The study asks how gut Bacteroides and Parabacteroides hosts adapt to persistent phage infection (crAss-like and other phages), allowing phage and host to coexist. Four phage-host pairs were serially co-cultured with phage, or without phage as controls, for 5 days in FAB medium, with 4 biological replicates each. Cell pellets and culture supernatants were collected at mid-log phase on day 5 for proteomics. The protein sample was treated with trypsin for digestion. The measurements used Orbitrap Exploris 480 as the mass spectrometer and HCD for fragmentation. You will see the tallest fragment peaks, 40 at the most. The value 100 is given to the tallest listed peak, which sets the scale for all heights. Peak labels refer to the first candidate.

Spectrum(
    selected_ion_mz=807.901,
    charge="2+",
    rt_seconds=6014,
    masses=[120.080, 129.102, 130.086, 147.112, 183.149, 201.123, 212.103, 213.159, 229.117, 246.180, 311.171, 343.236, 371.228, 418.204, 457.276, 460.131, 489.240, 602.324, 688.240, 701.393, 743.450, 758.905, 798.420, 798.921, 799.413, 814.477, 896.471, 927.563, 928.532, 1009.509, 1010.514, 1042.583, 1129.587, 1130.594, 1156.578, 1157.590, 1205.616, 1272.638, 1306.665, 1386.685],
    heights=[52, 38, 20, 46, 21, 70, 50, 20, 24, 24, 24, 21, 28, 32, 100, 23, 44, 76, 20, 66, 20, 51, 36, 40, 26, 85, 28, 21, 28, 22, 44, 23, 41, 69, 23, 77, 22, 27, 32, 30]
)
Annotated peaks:
y4 418.20
y5 +A 489.24
y6 +L 602.32
y7 +V 701.39
y8 +L 814.48
y9 +I 927.56
y10 +D 1042.58
y12 +DD 1272.64
y13 +N 1386.69
b2 +DI 229.12
b6 688.24
a2 201.12
int NDDD 460.13
Proposed sequence: DINDDDILVLAGADR [99%]
Mods: none; Formula: C67H111N19O27; Calculated monoisotopic mass: 1613.7897 Da; Backbone bonds with an ion: 9 of 14; Residues the ladder does not order: D1-I2, G12-R15